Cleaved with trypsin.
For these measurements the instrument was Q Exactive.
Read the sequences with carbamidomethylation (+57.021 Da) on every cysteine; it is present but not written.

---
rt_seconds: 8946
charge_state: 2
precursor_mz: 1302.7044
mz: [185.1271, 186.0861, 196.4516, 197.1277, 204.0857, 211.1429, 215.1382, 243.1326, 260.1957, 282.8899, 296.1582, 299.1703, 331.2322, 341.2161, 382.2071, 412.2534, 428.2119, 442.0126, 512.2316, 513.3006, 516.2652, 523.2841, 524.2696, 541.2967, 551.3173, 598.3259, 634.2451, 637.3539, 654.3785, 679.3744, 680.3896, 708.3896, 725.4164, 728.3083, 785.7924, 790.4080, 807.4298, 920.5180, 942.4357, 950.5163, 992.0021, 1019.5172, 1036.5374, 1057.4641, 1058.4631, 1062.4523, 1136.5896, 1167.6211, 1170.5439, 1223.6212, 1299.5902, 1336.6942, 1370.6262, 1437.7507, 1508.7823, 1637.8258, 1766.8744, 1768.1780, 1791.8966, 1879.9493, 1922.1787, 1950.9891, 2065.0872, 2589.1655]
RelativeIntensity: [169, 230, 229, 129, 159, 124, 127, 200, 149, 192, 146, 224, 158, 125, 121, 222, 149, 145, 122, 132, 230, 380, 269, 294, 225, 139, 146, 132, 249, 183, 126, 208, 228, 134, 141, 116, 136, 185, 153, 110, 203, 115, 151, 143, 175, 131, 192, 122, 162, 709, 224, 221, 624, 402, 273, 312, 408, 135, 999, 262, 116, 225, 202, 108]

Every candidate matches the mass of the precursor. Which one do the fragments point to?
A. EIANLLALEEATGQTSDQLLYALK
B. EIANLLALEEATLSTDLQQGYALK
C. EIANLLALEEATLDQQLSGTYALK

B; EIANLLALEEATLSTDLQQGYALK. Matched b and y ion counts: 15 for A, 21 for B and 16 for C.

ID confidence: fairly high, 90%
Ions assigned: 185.1271 = internal IA, 186.0861 = internal AN, 215.1382 = a_2, 243.1326 = b_2, 260.1957 = y_2, 296.1582 = b_3-H2O, 299.1703 = internal IAN, 331.2322 = y_3, 341.2161 = internal NLL, 412.2534 = internal IANL, 428.2119 = b_4, 513.3006 = a_5, 523.2841 = b_5-H2O, 524.2696 = b_5-NH3, 541.2967 = b_5, 551.3173 = y_5, 637.3539 = b_6-NH3, 654.3785 = b_6, 679.3744 = y_6, 708.3896 = b_7-NH3, 725.4164 = b_7, 790.4080 = y_7-NH3, 807.4298 = y_7, 920.5180 = y_8, 950.5163 = b_9-NH3, 1136.5896 = y_10, 1167.6211 = b_11, 1223.6212 = y_11, 1336.6942 = y_12, 1437.7507 = y_13, 1508.7823 = y_14, 1637.8258 = y_15, 1766.8744 = y_16, 1879.9493 = y_17, 1950.9891 = y_18